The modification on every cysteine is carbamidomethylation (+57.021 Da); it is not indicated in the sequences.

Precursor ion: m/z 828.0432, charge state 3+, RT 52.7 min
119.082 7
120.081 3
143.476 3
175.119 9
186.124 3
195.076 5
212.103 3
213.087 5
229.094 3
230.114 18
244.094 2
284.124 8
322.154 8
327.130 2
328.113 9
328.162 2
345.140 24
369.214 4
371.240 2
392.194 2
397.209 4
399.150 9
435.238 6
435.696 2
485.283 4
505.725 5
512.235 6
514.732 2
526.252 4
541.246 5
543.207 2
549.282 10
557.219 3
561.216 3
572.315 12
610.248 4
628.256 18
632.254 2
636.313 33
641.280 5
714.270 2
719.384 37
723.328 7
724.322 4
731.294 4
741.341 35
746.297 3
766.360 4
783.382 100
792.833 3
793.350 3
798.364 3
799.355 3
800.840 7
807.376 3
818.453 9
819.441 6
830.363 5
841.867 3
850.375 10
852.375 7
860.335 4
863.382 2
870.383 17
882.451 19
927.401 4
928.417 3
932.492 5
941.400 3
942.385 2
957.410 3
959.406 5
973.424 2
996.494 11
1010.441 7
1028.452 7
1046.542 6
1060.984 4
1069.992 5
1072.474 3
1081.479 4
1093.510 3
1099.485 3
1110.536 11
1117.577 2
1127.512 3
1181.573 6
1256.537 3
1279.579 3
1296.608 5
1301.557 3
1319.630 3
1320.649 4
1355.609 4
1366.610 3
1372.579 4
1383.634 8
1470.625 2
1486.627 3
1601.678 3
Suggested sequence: TQDPDAIEGTASDANNVFSNLM(+15.99)R (0.99)
Modifications: oxidation on M22
Elemental formula: C101H160N30O41S
Precursor error: -0.0 ppm
Intensity explained: 78%
Cleavages seen: 20 of 22
Source protein: Condensin complex subunit dpy-26 (dpy-26, G5EGE9)
Neutral mass: 2481.108 Da
Order not fixed by the main ion series: T1-Q2, P4-D5
Ion assignments:
- y1, 175.119
- y2, 322.154
- y3, 435.238
- y4, 549.282
- y5, 636.313
- y6, 783.382
- y6++, 392.194
- y7, 882.451
- y8, 996.494
- y9, 1110.536
- y10, 1181.573
- y11, 1296.608
- y12, 1383.634
- b2, 230.114
- b3, 345.140
- b5, 557.219
- b6, 628.256
- b7, 741.341
- b8, 870.383
- b9, 927.401
- b10, 1028.452
- b11, 1099.485
- b13, 1301.557
- b14, 1372.579
- b15, 1486.627
- y3-CH4SO, 371.240
- y4-CH4SO, 485.283
- y5-CH4SO, 572.315
- y6-CH4SO, 719.384
- y6-NH3, 766.360
- y7-CH4SO, 818.453
- y8-CH4SO, 932.492
- y9-CH4SO, 1046.542
- y9-NH3, 1093.510
- y10-CH4SO, 1117.577
- y11-NH3, 1279.579
- y12-CH4SO, 1319.630
- y12-NH3, 1366.610
- y15-NH3++, 798.364
- y20-NH3++, 1060.984
- b2-H2O, 212.103
- b2-NH3, 213.087
- b3-H2O, 327.130
- b3-NH3, 328.113
- b6-H2O, 610.248
- b7-H2O, 723.328
- b8-H2O, 852.375
- b10-H2O, 1010.441
- b11-H2O, 1081.479
- internal-NN, 229.094
- internal-QD, 244.094
- internal-PDA, 284.124
- internal-NNV, 328.162
- internal-PDAI, 397.209
- internal-DPDA, 399.150
- internal-PDAIE, 526.252
- F immonium, 120.081

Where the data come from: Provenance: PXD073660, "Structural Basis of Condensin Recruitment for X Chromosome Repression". Derived from Caenorhabditis elegans. Conditions of this sample: treatment: BS3 cross-linking; dose: 0.5 mM BS3; extract: in-gel trypsin digest of cross-linked bands. The protein sample was treated with trypsin for digestion. Acquisition instrument: Orbitrap Ascend.